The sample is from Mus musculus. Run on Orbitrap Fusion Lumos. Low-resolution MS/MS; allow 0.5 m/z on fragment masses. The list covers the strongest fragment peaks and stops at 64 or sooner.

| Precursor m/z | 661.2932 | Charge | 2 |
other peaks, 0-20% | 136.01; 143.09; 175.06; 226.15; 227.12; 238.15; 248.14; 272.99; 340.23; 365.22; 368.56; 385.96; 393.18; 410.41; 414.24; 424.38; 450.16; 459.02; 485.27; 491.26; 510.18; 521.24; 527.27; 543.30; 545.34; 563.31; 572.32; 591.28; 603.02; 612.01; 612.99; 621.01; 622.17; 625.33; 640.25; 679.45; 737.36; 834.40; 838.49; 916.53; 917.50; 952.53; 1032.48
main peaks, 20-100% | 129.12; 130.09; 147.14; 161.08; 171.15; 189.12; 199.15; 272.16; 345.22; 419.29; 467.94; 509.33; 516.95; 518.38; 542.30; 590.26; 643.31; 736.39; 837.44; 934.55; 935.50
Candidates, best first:
- TSTPTGHGAS[+79.9663]PTK (prob. 99%)
Mods: phosphorylation on S10
Molecular formula: C51H85N16O23P
Calculated mass: 1320.5711 Da
Precursor mass error: +0.6 ppm
Matched intensity: 54%
Organism: Mus musculus
Neutral mass: 1320.572 Da
Peak annotations:
129.12 y1-H2O
147.14 y1
161.08 a2
171.15 b2-H2O
189.12 b2
248.14 y2
272.16 b3-H2O
345.22 y3
414.24 y4-H3PO4
467.94 y10-H3PO4^2+
485.27 y5-H3PO4
516.95 y10^2+
527.27 b6-H2O
542.30 y6-H3PO4
543.30 y6-H3PO4 iso1
545.34 b6
640.25 y6
679.45 y7-H3PO4
736.39 y8-H3PO4
737.36 y8-H3PO4 iso1
834.40 y8
837.44 y9-H3PO4
838.49 y9-H3PO4 iso1
934.55 y10-H3PO4
1032.48 y10